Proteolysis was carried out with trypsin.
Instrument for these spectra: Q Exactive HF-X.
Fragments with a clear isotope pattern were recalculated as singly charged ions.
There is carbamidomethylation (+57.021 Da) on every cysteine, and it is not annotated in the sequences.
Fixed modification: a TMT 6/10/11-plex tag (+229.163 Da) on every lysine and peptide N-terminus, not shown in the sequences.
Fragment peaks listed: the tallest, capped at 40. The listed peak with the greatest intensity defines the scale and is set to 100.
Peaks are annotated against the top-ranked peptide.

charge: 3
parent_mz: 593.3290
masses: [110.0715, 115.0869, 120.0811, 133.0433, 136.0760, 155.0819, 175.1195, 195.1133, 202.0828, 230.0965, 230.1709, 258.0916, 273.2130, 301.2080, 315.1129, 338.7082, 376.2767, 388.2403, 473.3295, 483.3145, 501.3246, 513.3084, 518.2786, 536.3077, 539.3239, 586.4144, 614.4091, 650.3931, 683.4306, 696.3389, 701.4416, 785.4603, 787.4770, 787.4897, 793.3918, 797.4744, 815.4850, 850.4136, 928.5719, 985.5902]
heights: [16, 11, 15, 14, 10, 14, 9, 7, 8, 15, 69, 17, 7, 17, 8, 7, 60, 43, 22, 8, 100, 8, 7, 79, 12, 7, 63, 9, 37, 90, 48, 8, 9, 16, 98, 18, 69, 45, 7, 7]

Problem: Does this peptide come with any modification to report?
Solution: The answer is no.

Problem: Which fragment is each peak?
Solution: C(cam) immonium at 133.0433; int GP at 155.0819; int SN at 202.0828; int PC-CO at 230.0965; whole tag at 230.1709; int PC at 258.0916; a1 at 273.2130; b1 at 301.2080; int GPC at 315.1129; y1 at 376.2767; b2 at 388.2403; a3 at 473.3295; b3-H2O at 483.3145; b3 at 501.3246; y2 at 536.3077; a4 at 586.4144; b4 at 614.4091; b5-H2O at 683.4306; y3 at 696.3389; b5 at 701.4416; a6 at 787.4897; y4 at 793.3918; b6-H2O at 797.4744; b6 at 815.4850; y5 at 850.4136; b7 at 928.5719; b8 at 985.5902

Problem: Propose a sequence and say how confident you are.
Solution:
  ASLLSNLGPCCK, very high

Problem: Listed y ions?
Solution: y1, y2, y3, y4 and y5.